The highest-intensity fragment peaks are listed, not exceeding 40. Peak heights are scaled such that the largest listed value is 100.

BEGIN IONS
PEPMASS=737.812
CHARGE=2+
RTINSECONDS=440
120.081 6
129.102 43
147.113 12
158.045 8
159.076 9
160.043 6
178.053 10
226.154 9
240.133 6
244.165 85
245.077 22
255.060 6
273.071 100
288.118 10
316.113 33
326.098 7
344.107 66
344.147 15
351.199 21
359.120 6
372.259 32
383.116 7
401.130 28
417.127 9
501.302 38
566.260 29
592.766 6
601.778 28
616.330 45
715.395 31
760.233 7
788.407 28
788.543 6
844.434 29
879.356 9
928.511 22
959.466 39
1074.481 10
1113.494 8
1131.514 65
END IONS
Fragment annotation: 147.113: y1 | 244.165: y2 | 372.259: y3 | 501.302: y4 | 616.330: y5 | 715.395: y6 | 844.434: y7 | 959.466: y8 | 1074.481: y9 | 1131.514: y10 | 566.260: y10^2 | 601.778: y11^2 | 158.045: b1 | 273.071: b2 | 344.107: b3 | 401.130: b4 | 760.233: b7 | 129.102: y1-H2O | 226.154: y2-H2O | 1113.494: y10-H2O | 592.766: y11-H2O^2 | 255.060: b2-H2O | 326.098: b3-H2O | 383.116: b4-H2O | 245.077: a2 | 316.113: a3 | 344.147: internal DEV | 359.120: internal DAGD | 417.127: internal GDDE
Proposed peptide: [Formyl]-EDAGDDEVDEKPK
Reliability: fairly confident, 90%
Close rivals: n/a
Formula: C59H91N15O29
Calculated monoisotopic mass: 1473.6107 Da
Cleavages seen: 12 of 12
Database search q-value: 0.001
From protein: Glutathione S-transferase domain-containing protein (efa1G, B0G141)
Protein positions: 235-247

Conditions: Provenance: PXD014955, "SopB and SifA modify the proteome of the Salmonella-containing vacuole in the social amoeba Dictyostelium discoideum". Organisms in this study: Dictyostelium discoideum and Salmonella enterica subsp. enterica serovar Typhimurium str. 14028S. Sample conditions: fraction: gel slice 6. Proteins were digested with trypsin. The measurements used Q Exactive as the mass spectrometer and HCD for fragmentation.